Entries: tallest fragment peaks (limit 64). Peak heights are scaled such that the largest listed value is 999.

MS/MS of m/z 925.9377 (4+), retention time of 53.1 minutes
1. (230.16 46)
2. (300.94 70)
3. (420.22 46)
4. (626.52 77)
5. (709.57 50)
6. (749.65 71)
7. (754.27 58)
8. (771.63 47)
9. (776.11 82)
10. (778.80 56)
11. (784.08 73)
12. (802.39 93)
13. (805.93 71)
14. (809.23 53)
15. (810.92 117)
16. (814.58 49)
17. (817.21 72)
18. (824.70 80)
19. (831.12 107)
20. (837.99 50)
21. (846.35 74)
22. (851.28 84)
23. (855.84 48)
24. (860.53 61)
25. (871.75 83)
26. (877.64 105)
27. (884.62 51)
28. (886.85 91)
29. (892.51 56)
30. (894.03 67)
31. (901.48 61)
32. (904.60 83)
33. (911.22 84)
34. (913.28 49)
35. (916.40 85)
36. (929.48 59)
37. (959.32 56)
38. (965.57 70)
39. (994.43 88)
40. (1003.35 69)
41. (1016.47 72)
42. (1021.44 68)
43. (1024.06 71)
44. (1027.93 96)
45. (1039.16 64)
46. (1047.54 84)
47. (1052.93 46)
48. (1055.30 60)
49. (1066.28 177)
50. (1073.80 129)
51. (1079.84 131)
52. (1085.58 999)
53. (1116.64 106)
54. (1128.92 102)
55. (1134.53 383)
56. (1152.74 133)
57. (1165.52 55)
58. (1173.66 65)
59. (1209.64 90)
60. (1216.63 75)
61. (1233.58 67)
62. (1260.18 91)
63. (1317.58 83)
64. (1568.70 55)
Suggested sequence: GGDAFGDTSFLNSKAGEGEQEATEETGSSSKPGLLAR
Assignment confidence: 0.99
Alternatives: nothing close
Chemical formula: C154H242N44O62
Error: +2.2 ppm
Share of listed intensity explained: 28%
Backbone bonds with an ion: 13 of 36
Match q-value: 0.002
Source protein: Cdc42 effector protein 4 (CDC42EP4, A0A6J0UNX5)
Residues: 43-79
Organism: Pogona vitticeps
Observed mass: 3699.722 Da
Identified fragments: 230.16 -> b3, 300.94 -> b4, 420.22 -> a5, 626.52 -> y6, 802.39 -> y16^2, 916.40 -> y27^3, 994.43 -> y29^3, 1024.06 -> y20^2, 1027.93 -> y30^3, 1066.28 -> y31^3, 1134.53 -> y33^3, 1152.74 -> y23^2 or b35^3, 1165.52 -> b12-17, 1173.66 -> y12, 1216.63 -> y24^2, 1260.18 -> y25^2, 1317.58 -> y26^2

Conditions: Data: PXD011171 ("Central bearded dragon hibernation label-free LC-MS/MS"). This one is from Pogona vitticeps. Peptides were produced with trypsin as the protease. The data come from Orbitrap Fusion Lumos. MS2 resolution: low (0.5 m/z tolerance).